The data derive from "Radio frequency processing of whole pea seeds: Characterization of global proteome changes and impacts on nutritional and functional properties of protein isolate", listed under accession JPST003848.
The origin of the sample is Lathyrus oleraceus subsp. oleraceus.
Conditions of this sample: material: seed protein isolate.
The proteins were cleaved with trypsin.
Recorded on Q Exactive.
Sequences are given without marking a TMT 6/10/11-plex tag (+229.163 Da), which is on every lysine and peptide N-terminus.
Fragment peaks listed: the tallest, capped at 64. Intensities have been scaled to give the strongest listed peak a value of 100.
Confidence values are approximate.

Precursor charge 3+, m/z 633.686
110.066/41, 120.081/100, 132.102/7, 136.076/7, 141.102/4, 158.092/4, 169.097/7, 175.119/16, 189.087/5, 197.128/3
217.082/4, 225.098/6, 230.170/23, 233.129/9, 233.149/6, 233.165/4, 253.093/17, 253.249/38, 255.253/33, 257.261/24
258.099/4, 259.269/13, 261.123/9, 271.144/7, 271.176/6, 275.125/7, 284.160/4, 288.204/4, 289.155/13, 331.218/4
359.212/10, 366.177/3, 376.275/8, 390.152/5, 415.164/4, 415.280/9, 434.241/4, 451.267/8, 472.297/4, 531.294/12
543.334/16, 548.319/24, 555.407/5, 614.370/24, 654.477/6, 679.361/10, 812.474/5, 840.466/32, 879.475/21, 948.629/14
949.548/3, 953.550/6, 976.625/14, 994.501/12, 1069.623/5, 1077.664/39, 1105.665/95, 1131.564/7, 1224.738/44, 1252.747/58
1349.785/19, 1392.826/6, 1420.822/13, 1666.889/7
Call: EIKFEFPAMDTL [0.99]
Mods: only the fixed ones
Calculated mass: 1898.0265 Da
Backbone bonds with an ion: 9 of 11
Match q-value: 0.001
Precursor neutral mass: 1898.036 Da
Order not shown by the fragments: F6-P7, M9-D10
Ions assigned:
110.066/41 [none], 120.081/100 [immonium F], 132.102/7 [y1], 136.076/7 [none], 141.102/4 [none], 158.092/4 [none], 169.097/7 [none], 175.119/16 [none], 189.087/5 [none], 197.128/3 [none]
217.082/4 [none], 225.098/6 [none], 230.170/23 [tag ion], 233.129/9 [none], 233.149/6 [y2], 233.165/4 [none], 253.093/17 [none], 253.249/38 [none], 255.253/33 [none], 257.261/24 [none]
258.099/4 [none], 259.269/13 [none], 261.123/9 [none], 271.144/7 [none], 271.176/6 [none], 275.125/7 [none], 284.160/4 [none], 288.204/4 [none], 289.155/13 [none], 331.218/4 [a1]
359.212/10 [b1], 366.177/3 [none], 376.275/8 [none], 390.152/5 [none], 415.164/4 [internal PAMD], 415.280/9 [b3++], 434.241/4 [none], 451.267/8 [none], 472.297/4 [b2], 531.294/12 [none]
543.334/16 [none], 548.319/24 [none], 555.407/5 [none], 614.370/24 [none], 654.477/6 [none], 679.361/10 [none], 812.474/5 [none], 840.466/32 [none], 879.475/21 [none], 948.629/14 [a4]
949.548/3 [none], 953.550/6 [none], 976.625/14 [b4], 994.501/12 [none], 1069.623/5 [none], 1077.664/39 [a5], 1105.665/95 [b5], 1131.564/7 [none], 1224.738/44 [none], 1252.747/58 [none]
1349.785/19 [b7], 1392.826/6 [a8], 1420.822/13 [b8], 1666.889/7 [b10]